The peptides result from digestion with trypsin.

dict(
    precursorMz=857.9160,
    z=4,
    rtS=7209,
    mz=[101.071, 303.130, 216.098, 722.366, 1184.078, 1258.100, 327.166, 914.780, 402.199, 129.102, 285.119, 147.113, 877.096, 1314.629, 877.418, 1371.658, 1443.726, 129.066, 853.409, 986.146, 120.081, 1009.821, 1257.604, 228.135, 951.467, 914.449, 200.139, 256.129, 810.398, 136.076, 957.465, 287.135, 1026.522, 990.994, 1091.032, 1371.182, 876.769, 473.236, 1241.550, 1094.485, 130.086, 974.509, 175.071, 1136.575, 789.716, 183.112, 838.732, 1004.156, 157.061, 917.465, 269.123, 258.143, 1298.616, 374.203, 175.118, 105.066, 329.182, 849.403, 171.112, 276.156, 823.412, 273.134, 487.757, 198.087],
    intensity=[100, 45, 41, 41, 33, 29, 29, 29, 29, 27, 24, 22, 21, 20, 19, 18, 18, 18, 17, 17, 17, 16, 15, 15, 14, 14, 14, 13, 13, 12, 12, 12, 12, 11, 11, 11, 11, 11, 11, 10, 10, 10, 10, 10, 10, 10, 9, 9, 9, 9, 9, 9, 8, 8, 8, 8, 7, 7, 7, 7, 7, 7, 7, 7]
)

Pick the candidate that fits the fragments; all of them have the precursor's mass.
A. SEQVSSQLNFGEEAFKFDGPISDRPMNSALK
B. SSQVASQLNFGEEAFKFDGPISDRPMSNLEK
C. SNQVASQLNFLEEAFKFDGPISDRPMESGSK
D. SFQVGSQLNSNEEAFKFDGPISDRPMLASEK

Candidate B.

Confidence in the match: 99%
Ion assignments: 101.071 (imm. Q); 120.081 (imm. F); 129.102 (y1-H2O); 130.086 (y1-NH3); 147.113 (y1); 157.061 (b2-H2O); 171.112 (int VA); 175.071 (b2); 198.087 (int SQ-H2O); 200.139 (int QV-CO); 216.098 (int SQ); 228.135 (int QV); 258.143 (y2-H2O); 269.123 (int ASQ-H2O); 276.156 (y2); 285.119 (b3-H2O); 287.135 (int ASQ); 303.130 (b3); 329.182 (int SQL); 374.203 (a4); 402.199 (b4); 473.236 (b5); 487.757 (y8++); 722.366 (y13++); 789.716 (y21+++); 838.732 (y22+++); 853.409 (y15++); 914.449 (y24+++); 914.780 (y24+++ 13C); 917.465 (y16++); 974.509 (y8); 986.146 (y26+++); 990.994 (y17++); 1009.821 (y27+++); 1026.522 (y18++); 1091.032 (y19++); 1184.078 (y21++); 1257.604 (y22++); 1258.100 (y22++ 13C); 1314.629 (y23++); 1371.182 (y24++); 1443.726 (y13)